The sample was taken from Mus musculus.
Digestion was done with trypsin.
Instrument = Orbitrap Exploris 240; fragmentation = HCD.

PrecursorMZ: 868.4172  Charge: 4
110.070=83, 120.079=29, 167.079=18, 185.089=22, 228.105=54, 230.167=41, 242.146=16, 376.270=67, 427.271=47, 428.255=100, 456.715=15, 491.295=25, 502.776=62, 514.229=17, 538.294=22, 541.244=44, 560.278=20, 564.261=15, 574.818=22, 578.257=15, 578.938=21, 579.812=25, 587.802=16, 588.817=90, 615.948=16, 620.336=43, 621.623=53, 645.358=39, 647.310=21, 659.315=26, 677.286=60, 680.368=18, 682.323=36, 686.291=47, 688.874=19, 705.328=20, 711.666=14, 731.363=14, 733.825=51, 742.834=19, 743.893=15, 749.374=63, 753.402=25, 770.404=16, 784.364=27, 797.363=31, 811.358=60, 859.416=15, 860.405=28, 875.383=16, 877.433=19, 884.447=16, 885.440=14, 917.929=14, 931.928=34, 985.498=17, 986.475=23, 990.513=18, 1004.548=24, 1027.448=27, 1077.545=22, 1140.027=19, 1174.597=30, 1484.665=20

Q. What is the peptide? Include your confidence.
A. [TMT6plex]-SGGESHQDQESIHLQLSSFPSLQEEDK[TMT6plex] (confidence 99%)

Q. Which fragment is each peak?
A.
  376.270 y1 +K[TMT6plex]
  491.295 y2 +D
  620.336 y3 +E
  749.374 y4 +E
  877.433 y5 +Q
  990.513 y6 +L
  1077.545 y7 +S
  1174.597 y8 +P
  587.802 y8++
  560.278 b4
  647.310 b5 +S
  784.364 b6 +H
  456.715 b7++ +Q
  1027.448 b8 +D
  514.229 b8++
  578.257 b9++ +Q
  686.291 b11++ +ES
  1484.665 b12 +I
  742.834 b12++
  811.358 b13++ +H
  541.244 b13+++
  578.938 b14+++ +L
  931.928 b15++ +Q
  621.623 b15+++
  659.315 b16+++ +L
  731.363 y4-H2O
  859.416 y5-H2O
  860.405 y5-NH3
  985.498 y15-NH3++
  677.286 b11-H2O++
  733.825 b12-H2O++
  1140.027 b19-H2O++
  167.079 internal-PS-H2O
  185.089 internal-PS
  242.146 internal-LQ
  110.070 imm(H)
  120.079 imm(F)
  230.167 tag ion

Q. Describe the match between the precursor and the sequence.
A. From the calculated m/z, 868.4324, an error of -17.5 ppm follows.

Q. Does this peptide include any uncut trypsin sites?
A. The peptide contains none.